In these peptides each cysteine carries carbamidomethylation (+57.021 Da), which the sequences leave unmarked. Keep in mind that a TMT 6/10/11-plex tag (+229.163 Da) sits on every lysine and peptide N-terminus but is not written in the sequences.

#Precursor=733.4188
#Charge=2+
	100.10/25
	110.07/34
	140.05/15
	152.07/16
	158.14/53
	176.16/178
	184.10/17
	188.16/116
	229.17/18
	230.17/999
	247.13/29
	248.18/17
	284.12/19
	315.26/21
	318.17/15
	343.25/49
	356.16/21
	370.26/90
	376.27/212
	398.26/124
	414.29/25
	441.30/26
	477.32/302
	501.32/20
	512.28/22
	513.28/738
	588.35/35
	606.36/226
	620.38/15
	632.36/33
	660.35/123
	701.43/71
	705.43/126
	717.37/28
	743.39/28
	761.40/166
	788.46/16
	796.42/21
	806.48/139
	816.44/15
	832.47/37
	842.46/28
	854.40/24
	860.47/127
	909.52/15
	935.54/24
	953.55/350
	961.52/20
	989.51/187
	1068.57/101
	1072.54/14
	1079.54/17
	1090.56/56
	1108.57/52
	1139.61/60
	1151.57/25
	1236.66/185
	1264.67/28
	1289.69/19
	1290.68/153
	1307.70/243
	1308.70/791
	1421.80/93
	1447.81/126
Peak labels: 230.17: intact tag | 370.26: a2+ | 376.27: y1+ | 398.26: b2+ | 477.32: y2+ | 513.28: b3+ | 588.35: y3-H2O+ | 606.36: y3+ | 632.36: a4+ | 660.35: b4+ | 705.43: y4+ | 743.39: b5-H2O+ | 761.40: b5+ | 806.48: y5+ | 832.47: a6+ | 842.46: b6-H2O+ | 860.47: b6+ | 935.54: y6-H2O+ | 953.55: y6+ | 961.52: a7+ | 989.51: b7+ | 1068.57: y7+ | 1090.56: b8+ | 1139.61: y8+
Candidates:
- PADFTVETK | 0.99
Chemical formula: C61[13C]8H110N12[15N]2O20
Calculated mass: 1464.8230 Da
Cleavages seen: 8 of 8
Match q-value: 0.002
Protein match: Calponin-homology (CH) domain-containing protein (NEMVEDRAFT_v1g239614, A7RNL3)
Residues: 1596-1604
Organism: Nematostella vectensis
Order taken from the database: none

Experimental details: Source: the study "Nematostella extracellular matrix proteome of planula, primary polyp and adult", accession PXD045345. Material from Nematostella vectensis was analysed. The sample: material: decellularized mesoglea (extracellular matrix). The digest was prepared with trypsin. For these measurements the instrument was Q Exactive.